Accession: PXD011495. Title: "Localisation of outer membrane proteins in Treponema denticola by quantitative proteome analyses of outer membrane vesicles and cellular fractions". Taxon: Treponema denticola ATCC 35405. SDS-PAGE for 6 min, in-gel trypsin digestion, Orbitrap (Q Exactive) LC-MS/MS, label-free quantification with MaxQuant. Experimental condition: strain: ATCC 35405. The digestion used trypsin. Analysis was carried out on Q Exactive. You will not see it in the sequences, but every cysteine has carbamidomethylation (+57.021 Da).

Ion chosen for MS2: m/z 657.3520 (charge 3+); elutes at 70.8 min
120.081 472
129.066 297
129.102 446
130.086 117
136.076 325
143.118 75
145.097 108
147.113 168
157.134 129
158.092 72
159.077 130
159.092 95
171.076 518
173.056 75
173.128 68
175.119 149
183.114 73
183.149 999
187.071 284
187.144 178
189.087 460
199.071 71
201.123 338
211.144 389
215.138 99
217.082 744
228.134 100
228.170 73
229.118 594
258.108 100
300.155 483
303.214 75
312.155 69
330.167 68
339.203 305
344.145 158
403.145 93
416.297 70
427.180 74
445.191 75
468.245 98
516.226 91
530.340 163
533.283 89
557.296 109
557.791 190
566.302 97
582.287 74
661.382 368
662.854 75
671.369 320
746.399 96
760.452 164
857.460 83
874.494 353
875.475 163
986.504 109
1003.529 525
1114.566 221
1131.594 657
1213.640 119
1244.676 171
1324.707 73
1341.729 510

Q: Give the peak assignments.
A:
y1 147.113
y2 303.214
y3 416.297
y4 530.340
y5 661.382
y6 760.452
y7 874.494
y8 1003.529
y9 1131.594
y9^2+ 566.302
y10 1244.676
y11 1341.729
y11^2+ 671.369
b2 217.082
b3 330.167
b4 445.191
b5 516.226
y1-18 129.102
y1-17 130.086
y7-17 857.460
y8-17 986.504
y9-17 1114.566
y9-18^2+ 557.296
y9-17^2+ 557.791
y11-17 1324.707
y11-17^2+ 662.854
b2-18 199.071
b3-18 312.155
b4-18 427.180
a2 189.087
internal-DA-28 159.077
internal-LP-28 183.149
internal-DA 187.071
internal-DI-28 201.123
internal-LP 211.144
internal-NL 228.134
internal-DI 229.118
internal-QE 258.108
internal-IDA 300.155
internal-PIQ 339.203
internal-DID 344.145
internal-PIQE 468.245
internal-PIQEN 582.287

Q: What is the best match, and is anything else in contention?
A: TDIDALPIQENVMNLRK
Estimated probability: 99%
Other possibilities: none close